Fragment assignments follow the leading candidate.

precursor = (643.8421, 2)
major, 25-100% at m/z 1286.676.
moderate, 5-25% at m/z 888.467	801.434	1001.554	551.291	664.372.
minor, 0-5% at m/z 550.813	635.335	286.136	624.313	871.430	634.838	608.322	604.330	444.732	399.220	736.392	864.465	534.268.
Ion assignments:
- y4, 551.29
- y5, 664.37
- y6, 801.43
- y7, 888.47
- y7^2+, 444.73
- y8, 1001.55
- y9^2+, 550.81
- y10^2+, 608.32
- b3, 286.14
- b4, 399.22
- b7, 736.39
- b8, 864.47
- y4-NH3, 534.27
- y7-NH3, 871.43
- parent-H2O^2+, 634.84
- parent-NH3^2+, 635.34
- parent, 1286.68
Ranked matches:
#1 ADVISHIQTFR (near certain)
PTMs: none
Monoisotopic mass: 1285.6779 Da
Bonds covered: 8 of 10
Protein: Arp2/3 complex 34 kDa subunit (PDIGIT_LOCUS4640, A0A9W4XNI5)
Organism: Periconia digitata
Order not shown by the fragments: T9-R11

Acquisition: Sample source (organism): Periconia digitata. Recorded for this sample: strain: Y3 (CNCM I-4278); material: mycelium. The digest was prepared with trypsin. Acquired on timsTOF Pro.